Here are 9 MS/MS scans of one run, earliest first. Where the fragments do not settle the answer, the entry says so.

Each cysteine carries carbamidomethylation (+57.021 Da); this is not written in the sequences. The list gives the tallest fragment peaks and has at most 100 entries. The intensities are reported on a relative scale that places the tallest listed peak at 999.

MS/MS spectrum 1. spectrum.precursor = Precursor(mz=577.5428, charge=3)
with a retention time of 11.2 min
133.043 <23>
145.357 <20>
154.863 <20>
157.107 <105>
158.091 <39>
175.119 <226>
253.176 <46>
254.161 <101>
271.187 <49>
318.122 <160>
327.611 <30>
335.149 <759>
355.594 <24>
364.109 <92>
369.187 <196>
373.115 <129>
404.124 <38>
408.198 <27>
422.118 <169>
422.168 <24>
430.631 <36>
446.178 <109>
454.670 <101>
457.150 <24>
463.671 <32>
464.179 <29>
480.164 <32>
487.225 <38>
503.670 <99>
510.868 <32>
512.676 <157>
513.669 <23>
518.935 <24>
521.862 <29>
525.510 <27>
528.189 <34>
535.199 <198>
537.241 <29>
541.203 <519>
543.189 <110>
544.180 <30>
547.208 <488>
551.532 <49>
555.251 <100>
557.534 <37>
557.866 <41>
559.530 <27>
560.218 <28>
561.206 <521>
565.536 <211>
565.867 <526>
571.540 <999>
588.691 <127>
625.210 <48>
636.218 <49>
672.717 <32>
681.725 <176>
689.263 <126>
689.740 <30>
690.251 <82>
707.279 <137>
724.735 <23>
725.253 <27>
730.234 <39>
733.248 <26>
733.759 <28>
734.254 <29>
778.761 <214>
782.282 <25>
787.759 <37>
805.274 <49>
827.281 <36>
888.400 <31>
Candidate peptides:
* RPDGEGCVDENECR, carrying a calcium ion in place of two protons (+37.947 Da) at an undetermined site: 90%
Marked peaks:
175.119  y1
335.149  y2
707.279  y5
430.631  y6++
480.164  y7++
588.691  y9++
681.725  y11++
787.759  y13++
525.510  y13+++
254.161  b2
369.187  b3
555.251  b5
512.676  b9++
778.761  b13++
157.107  y1-H2O
158.091  y1-NH3
318.122  y2-NH3
446.178  y3-H2O
560.218  y4-H2O
561.206  y4-NH3
689.263  y5-H2O
690.251  y5-NH3
422.118  y6-NH3++
672.717  y11-H2O++
730.234  y12-H2O++
408.198  b4-H2O
537.241  b5-H2O
503.670  b9-H2O++
625.210  b11-H2O++
689.740  b12-H2O++
571.540  precursor-H2O+++
404.124  NEC internal
133.043  C(cam) immonium

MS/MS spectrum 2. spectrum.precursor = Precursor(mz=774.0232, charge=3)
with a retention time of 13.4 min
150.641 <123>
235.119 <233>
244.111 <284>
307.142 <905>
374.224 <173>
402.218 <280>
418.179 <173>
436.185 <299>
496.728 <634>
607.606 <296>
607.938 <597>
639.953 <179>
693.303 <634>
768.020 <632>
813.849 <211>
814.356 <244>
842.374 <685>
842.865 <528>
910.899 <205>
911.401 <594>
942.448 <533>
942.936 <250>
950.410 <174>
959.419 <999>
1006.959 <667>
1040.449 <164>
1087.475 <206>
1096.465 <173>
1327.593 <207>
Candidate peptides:
* KICPHGPGYTTDGRDIDECK isolated at M+1: 90%
Marked peaks:
307.142  y2
436.185  y3
496.728  y8++
813.849  y14++
842.374  y15++
910.899  y16++
959.419  y17++
639.953  y17+++
402.218  b3
1327.593  b12
942.448  b17++
1006.959  b18++
418.179  y3-H2O
950.410  y17-H2O++
1087.475  y19-NH3++
374.224  a3
768.020  precursor-NH3+++
235.119  PH internal
814.356  y14++ iso1
911.401  y16++ iso1

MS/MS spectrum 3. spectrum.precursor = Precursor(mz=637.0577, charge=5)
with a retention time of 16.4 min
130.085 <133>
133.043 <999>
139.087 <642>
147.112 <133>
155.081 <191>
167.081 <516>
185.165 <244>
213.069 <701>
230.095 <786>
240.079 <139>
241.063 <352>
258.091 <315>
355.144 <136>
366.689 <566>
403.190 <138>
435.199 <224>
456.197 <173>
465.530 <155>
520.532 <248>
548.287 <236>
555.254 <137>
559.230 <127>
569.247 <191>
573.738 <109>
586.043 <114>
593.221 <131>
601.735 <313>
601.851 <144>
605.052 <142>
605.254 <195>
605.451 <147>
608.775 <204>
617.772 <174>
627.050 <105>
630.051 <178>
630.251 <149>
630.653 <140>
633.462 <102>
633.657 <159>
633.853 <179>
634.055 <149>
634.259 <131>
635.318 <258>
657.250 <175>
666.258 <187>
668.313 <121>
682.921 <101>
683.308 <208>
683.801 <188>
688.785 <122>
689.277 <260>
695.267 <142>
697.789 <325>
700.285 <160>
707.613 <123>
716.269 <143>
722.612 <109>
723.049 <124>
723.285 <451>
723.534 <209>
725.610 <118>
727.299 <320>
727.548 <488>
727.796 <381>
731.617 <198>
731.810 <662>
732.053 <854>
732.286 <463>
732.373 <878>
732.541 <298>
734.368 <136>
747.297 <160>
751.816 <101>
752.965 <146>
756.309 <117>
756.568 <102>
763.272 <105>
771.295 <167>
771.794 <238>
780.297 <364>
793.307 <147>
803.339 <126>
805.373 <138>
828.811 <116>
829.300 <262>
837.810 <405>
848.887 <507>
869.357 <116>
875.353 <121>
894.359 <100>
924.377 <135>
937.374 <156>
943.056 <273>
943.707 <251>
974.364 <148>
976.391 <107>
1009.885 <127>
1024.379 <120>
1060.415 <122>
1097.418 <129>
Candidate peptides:
* CPPGFTQHHTACIDNNECGSQPSLCGAK and a calcium ion in place of two protons (+37.947 Da), position not fixed by the fragments: 90%
Marked peaks:
147.112  y1
435.199  y4
548.287  y5
635.318  y6
732.373  y7
366.689  y7++
666.258  y12++
723.285  y13++
780.297  y14++
837.810  y15++
894.359  y16++
974.364  y17++
1009.885  y18++
1060.415  y19++
752.965  y20+++
943.056  y25+++
605.052  y27^5
258.091  b2
355.144  b3
559.230  b5
617.772  b11++
697.789  b12++
465.530  b12+++
130.085  y1-NH3
657.250  y12-H2O++
771.295  y14-H2O++
771.794  y14-NH3++
828.811  y15-H2O++
829.300  y15-NH3++
240.079  b2-H2O
573.738  b10-NH3++
608.775  b11-H2O++
688.785  b12-H2O++
689.277  b12-NH3++
803.339  b14-NH3++
133.043  a1
230.095  a2
633.462  precursor-H2O^5
633.657  precursor-NH3^5
155.081  PG internal
668.313  PGFTQH internal
605.254  y27^5 iso1
605.451  y27^5 iso2
633.853  precursor-NH3^5 iso1
634.055  precursor-NH3^5 iso2
634.259  precursor-NH3^5 iso3

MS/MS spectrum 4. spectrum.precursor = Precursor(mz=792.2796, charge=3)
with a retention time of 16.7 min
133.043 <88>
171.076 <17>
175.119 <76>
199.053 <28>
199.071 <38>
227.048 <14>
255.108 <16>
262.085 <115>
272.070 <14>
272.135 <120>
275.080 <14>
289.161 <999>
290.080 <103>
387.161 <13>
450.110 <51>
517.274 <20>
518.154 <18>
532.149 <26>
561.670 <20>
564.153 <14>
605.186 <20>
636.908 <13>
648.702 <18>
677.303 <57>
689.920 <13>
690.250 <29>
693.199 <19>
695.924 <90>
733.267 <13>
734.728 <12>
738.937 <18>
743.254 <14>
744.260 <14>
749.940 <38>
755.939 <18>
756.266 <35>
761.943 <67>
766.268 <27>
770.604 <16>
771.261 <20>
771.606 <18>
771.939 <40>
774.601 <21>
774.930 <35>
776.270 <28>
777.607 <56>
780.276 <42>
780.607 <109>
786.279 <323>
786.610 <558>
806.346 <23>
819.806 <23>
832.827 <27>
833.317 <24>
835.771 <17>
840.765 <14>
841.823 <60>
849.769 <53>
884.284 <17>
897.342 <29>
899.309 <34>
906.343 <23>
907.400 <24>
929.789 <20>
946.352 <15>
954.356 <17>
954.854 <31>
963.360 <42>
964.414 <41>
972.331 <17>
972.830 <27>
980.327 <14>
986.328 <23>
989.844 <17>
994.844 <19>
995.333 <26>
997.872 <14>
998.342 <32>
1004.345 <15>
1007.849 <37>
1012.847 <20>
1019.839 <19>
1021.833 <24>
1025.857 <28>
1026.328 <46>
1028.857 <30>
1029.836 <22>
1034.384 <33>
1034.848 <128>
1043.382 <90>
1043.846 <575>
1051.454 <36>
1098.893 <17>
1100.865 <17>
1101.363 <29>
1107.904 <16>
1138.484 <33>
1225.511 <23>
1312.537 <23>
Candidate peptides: not identified

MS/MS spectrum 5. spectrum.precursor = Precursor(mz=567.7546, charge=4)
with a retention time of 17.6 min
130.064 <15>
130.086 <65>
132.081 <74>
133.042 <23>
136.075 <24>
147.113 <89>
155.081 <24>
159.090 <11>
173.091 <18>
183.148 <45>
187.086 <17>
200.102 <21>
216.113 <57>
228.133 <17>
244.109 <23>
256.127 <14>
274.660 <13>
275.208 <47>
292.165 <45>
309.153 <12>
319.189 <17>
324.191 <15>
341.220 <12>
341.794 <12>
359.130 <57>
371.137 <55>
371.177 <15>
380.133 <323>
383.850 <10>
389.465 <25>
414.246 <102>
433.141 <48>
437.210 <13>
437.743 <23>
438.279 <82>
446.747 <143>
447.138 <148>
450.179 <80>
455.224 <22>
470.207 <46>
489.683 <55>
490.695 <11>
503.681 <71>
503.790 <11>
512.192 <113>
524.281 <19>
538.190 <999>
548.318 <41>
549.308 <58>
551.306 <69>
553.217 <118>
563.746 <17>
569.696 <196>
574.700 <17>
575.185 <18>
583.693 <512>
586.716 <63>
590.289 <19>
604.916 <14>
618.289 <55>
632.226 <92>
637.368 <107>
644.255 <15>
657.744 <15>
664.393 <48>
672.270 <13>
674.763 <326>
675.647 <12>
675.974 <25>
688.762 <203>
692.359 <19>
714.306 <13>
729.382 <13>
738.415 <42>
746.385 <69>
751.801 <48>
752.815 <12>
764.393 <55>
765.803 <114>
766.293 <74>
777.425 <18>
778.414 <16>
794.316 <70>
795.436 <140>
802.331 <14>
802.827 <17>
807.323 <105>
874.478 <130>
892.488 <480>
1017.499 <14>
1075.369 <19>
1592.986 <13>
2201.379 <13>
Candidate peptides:
* GWGHQCELCPLPGTAQYKK, carrying a calcium ion in place of two protons (+37.947 Da) at an undetermined site: 90%
Marked peaks:
147.113  y1
275.208  y2
438.279  y3
637.368  y5
319.189  y5++
738.415  y6
795.436  y7
892.488  y8
446.747  y8++
675.647  y17+++
244.109  b2
447.138  b7++
503.681  b8++
583.693  b9++
632.226  b10++
688.762  b11++
765.803  b13++
130.086  y1-NH3
548.318  y4-H2O
549.308  y4-NH3
777.425  y7-H2O
778.414  y7-NH3
874.478  y8-H2O
437.743  y8-H2O++
574.700  b9-H2O++
575.185  b9-NH3++
807.323  b14-H2O++
216.113  a2
155.081  PG internal
173.091  TA internal
200.102  AQ internal
256.127  PGT internal
292.165  YK internal
371.177  LCP internal
455.224  PGTAQ internal
618.289  PGTAQY internal
133.042  C(cam) immonium
136.075  Y immonium
159.090  W immonium

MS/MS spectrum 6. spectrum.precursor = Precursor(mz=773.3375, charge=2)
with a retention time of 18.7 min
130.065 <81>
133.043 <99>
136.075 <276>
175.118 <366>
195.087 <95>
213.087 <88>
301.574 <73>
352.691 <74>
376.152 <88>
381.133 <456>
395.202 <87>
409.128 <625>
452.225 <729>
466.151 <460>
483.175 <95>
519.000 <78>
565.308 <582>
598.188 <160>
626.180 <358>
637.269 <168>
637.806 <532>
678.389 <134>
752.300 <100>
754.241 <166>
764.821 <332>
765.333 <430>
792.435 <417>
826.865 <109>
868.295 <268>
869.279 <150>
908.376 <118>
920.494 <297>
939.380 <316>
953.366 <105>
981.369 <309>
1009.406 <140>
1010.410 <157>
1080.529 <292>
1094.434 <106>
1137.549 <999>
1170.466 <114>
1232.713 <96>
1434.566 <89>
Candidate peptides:
* CQ[Ammonia-loss]HGCQNIIGGYR: 45%
* CQ[Ammonia-loss]HGCQNILGGYR: 45%
These differ only by I and L, which have the same mass.
Marked peaks (first sequence):
175.118  y1
395.202  y3
452.225  y4
565.308  y5
678.389  y6
792.435  y7
920.494  y8
1080.529  y9
1137.549  y10
637.806  y11++
409.128  b3
466.151  b4
626.180  b5
754.241  b6
868.295  b7
981.369  b8
1094.434  b9
133.043  a1
381.133  a3
598.188  a5
953.366  a8
764.821  precursor-NH3++
195.087  HG internal
483.175  HGCQ internal
136.075  Y immonium

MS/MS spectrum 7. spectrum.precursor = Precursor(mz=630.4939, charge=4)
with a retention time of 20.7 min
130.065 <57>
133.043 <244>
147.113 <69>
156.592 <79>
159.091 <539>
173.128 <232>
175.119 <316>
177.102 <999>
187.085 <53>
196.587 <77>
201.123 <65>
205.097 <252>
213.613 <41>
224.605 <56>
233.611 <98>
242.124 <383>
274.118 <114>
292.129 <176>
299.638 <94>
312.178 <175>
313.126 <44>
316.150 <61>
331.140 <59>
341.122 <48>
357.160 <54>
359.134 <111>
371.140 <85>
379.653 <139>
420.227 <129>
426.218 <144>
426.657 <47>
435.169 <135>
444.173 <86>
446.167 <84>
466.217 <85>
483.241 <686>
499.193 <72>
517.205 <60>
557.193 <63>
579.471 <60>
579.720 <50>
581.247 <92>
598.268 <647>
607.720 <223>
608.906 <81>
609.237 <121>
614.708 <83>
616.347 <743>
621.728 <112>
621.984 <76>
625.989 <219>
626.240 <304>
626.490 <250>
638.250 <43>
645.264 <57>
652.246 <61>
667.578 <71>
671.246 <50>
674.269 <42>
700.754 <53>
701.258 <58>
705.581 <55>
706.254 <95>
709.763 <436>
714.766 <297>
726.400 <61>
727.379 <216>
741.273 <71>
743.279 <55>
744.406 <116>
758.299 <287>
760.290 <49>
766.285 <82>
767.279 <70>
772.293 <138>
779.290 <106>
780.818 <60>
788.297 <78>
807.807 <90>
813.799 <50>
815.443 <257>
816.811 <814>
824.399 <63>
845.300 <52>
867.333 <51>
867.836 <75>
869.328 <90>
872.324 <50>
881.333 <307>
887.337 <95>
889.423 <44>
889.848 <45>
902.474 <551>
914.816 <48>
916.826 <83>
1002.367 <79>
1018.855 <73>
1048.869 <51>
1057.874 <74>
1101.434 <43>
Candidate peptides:
* GFSLDATGLNCEDVDECDGNHR and a calcium ion in place of two protons (+37.947 Da), position not fixed by the fragments: 90%
Marked peaks:
175.119  y1
312.178  y2
156.592  y2++
426.218  y3
213.613  y3++
483.241  y4
242.124  y4++
598.268  y5
299.638  y5++
758.299  y6
379.653  y6++
887.337  y7
444.173  y7++
1002.367  y8
1101.434  y9
1057.874  y18++
705.581  y18+++
743.279  y19+++
772.293  y20+++
579.471  y20++++
205.097  b2
292.129  b3
466.217  y4-NH3
233.611  y4-NH3++
581.247  y5-NH3
741.273  y6-NH3
371.140  y6-NH3++
869.328  y7-H2O
435.169  y7-H2O++
1048.869  y18-H2O++
187.085  b2-H2O
274.118  b3-H2O
177.102  a2
625.989  precursor-H2O++++
626.240  precursor-NH3++++
173.128  SL-CO internal
201.123  SL internal
316.150  SLD internal
133.043  C(cam) immonium
579.720  y20++++ iso1
626.490  precursor-NH3++++ iso1

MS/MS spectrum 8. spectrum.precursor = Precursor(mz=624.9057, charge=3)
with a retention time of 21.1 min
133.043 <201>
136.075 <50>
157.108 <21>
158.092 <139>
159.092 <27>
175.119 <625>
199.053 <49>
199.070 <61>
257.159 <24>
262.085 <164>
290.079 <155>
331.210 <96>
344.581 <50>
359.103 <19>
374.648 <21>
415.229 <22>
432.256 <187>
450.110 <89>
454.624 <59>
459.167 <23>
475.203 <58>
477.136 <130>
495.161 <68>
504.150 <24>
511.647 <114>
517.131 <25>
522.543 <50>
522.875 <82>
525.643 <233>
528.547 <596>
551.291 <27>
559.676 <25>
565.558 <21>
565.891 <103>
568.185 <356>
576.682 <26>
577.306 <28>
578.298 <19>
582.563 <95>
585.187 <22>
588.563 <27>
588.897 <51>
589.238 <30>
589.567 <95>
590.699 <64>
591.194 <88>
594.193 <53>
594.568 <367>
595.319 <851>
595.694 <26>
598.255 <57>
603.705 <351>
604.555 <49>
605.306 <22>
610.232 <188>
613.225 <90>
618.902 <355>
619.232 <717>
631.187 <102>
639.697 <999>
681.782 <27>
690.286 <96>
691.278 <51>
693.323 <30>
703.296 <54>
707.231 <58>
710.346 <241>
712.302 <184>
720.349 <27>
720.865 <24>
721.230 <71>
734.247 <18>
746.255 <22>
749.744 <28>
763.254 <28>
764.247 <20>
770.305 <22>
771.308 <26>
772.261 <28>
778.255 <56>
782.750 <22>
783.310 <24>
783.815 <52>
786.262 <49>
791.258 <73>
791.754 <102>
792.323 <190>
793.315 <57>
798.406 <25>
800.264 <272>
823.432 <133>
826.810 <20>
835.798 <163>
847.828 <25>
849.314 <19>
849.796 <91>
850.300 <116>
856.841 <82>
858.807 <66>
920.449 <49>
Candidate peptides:
* CECPMGYNLDYTGVR and a calcium ion in place of two protons (+37.947 Da), position not fixed by the fragments: 90%
Marked peaks:
175.119  y1
331.210  y3
432.256  y4
595.319  y5
374.648  y6++
598.255  y10++
712.302  y12++
475.203  y12+++
792.323  y13++
528.547  y13+++
856.841  y14++
290.079  b2
450.110  b3
157.108  y1-H2O
158.092  y1-NH3
257.159  y2-NH3
415.229  y4-NH3
577.306  y5-H2O
578.298  y5-NH3
703.296  y12-H2O++
783.310  y13-H2O++
847.828  y14-H2O++
133.043  a1
262.085  a2
618.902  precursor-H2O+++
619.232  precursor-NH3+++
136.075  Y immonium

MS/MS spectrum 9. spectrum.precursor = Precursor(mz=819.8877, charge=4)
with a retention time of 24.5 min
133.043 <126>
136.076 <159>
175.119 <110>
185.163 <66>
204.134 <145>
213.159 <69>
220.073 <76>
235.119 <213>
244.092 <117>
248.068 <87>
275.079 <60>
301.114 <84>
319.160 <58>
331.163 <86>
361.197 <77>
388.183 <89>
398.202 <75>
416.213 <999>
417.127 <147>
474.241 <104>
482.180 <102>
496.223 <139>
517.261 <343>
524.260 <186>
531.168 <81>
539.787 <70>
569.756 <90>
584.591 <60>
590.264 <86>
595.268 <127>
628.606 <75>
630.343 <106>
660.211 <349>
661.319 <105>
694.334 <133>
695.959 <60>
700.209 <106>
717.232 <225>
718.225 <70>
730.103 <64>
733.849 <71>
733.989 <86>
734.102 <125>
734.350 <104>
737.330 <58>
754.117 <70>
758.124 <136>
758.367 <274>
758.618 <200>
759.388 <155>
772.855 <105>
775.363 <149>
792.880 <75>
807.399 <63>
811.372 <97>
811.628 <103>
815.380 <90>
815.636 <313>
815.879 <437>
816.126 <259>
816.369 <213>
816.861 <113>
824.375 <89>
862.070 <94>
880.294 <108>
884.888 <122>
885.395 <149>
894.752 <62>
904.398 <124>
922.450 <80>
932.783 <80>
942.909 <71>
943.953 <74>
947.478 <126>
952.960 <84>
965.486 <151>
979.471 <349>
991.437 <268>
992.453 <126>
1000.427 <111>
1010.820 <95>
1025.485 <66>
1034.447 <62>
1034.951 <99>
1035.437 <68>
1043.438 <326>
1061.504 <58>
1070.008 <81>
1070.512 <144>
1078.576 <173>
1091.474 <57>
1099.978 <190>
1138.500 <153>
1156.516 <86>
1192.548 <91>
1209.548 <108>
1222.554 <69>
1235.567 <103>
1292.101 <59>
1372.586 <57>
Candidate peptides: not identified

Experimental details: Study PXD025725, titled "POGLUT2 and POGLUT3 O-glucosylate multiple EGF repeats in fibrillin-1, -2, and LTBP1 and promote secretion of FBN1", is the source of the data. Sample species: Homo sapiens. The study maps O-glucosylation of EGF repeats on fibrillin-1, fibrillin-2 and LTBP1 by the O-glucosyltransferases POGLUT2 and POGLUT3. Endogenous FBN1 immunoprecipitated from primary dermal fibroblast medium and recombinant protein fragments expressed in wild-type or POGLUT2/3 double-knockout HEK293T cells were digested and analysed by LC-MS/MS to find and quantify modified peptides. Conditions of this sample: strain: HEK293T; material: recombinant protein purified from conditioned medium; genotype: wild type; protein: FBN2 C-terminal fragment. The peptides come from proteins digested with trypsin. Instrument: Q Exactive, HCD.